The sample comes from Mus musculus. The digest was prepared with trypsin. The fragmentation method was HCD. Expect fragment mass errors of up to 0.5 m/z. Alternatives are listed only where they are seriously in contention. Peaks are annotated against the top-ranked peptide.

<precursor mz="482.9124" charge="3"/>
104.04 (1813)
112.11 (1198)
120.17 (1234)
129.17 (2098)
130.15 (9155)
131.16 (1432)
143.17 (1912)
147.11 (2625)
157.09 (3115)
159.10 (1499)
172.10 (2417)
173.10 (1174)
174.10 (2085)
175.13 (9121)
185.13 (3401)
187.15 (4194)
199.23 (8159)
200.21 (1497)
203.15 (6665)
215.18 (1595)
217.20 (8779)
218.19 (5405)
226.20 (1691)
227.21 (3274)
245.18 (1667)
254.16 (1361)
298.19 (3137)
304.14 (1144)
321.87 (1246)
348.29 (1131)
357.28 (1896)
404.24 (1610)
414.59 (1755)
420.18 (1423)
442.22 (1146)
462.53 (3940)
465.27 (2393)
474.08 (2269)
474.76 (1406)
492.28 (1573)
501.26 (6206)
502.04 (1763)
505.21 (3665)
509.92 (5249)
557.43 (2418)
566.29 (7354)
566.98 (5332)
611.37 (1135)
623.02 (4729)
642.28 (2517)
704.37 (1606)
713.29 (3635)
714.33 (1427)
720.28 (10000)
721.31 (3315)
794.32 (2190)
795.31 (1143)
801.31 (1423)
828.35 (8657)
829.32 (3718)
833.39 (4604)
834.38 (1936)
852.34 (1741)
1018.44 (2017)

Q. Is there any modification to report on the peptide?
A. Yes. Modification entry: oxidation to kynurenine on W5.

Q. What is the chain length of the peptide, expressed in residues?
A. Residue count: 13.

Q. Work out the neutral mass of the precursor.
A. 1445.715 Da, found by subtracting 1.00728 from the m/z and multiplying the difference by 3.

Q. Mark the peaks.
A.
- y1-H2O, 129.17
- y1, 147.11
- y3++, 174.10
- a2, 175.13
- b2, 203.15
- y2, 218.19
- b3-H2O, 298.19
- y6++, 321.87
- y7-H2O++, 348.29
- y7++, 357.28
- y4, 404.24
- y8++, 414.59
- y5, 505.21
- y9++, 509.92
- y10-H2O++, 557.43
- y10++, 566.29
- y11++, 623.02
- y6, 642.28
- y7, 713.29
- y7 isotope, 714.33
- y8, 828.35
- y8 isotope, 829.32
- y9, 1018.44

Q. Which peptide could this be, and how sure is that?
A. TTIIW[Trp->Kynurenin]DAHTGEAK 90%

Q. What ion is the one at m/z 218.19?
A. The peak at m/z 218.19 is assigned to y2, which represents the last 2 residues (AK), charge 1+.

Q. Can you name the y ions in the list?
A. y1, y2, y3, y4, y5, y6, y7, y8, y9, y10 and y11.